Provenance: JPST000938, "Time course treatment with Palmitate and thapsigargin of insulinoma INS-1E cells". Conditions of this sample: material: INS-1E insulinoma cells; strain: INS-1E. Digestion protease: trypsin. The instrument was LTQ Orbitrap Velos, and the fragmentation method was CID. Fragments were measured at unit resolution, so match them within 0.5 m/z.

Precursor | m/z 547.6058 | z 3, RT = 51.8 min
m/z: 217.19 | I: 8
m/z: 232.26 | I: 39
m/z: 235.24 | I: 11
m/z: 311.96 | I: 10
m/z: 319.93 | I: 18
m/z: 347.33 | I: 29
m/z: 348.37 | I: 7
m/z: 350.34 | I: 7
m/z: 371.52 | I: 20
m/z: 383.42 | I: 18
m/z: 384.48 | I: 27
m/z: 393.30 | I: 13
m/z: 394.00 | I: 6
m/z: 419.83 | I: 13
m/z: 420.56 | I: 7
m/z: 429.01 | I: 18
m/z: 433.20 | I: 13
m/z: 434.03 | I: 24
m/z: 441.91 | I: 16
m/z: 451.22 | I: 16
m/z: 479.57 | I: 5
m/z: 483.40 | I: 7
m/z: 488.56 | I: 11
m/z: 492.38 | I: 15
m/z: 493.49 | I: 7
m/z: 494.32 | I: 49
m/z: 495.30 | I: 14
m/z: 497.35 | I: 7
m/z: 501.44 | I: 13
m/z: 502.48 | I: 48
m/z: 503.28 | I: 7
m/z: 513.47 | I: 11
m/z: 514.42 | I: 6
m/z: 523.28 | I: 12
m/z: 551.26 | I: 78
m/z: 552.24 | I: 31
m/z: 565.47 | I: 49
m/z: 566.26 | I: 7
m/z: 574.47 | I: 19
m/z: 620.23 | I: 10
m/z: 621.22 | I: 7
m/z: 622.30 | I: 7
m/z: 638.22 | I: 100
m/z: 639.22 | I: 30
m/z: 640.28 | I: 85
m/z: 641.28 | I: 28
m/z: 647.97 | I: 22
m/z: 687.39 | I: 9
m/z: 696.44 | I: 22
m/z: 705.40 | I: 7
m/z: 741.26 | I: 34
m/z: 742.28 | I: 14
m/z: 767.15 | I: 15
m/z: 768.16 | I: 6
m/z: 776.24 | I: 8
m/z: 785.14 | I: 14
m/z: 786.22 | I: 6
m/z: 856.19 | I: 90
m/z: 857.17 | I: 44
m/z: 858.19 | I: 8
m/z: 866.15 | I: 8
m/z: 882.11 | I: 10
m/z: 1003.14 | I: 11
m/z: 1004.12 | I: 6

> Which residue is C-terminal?
R, arginine.

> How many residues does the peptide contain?
Number of residues: 15.

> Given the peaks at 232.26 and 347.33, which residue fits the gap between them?
The gap is 115.07, which matches aspartate (D), residue mass 115.03.

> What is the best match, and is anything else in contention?
[+42.0106]-ALRGTVTDFSGFDGR
Probability: 0.99

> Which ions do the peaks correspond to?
[(232.26, "y2+"), (319.93, "y6++"), (347.33, "y3+"), (371.52, "b7++"), (383.42, "b3+"), (393.30, "y7++"), (419.83, "b8-H2O++"), (429.01, "b8++"), (441.91, "y8-H2O++"), (492.38, "y9-H2O++"), (494.32, "y4+"), (495.30, "y4+ isotope"), (501.44, "y9++"), (502.48, "b9++"), (523.28, "b5-H2O+"), (551.26, "y5+"), (552.24, "y5+ isotope"), (565.47, "b11-H2O++"), (574.47, "b11++"), (620.23, "y6-H2O+"), (622.30, "b6-H2O+"), (638.22, "y6+"), (639.22, "y6+ isotope"), (640.28, "b6+"), (641.28, "b6+ isotope"), (647.97, "b12++"), (696.44, "b13-H2O++"), (705.40, "b13++"), (741.26, "b7+"), (742.28, "b7+ isotope")]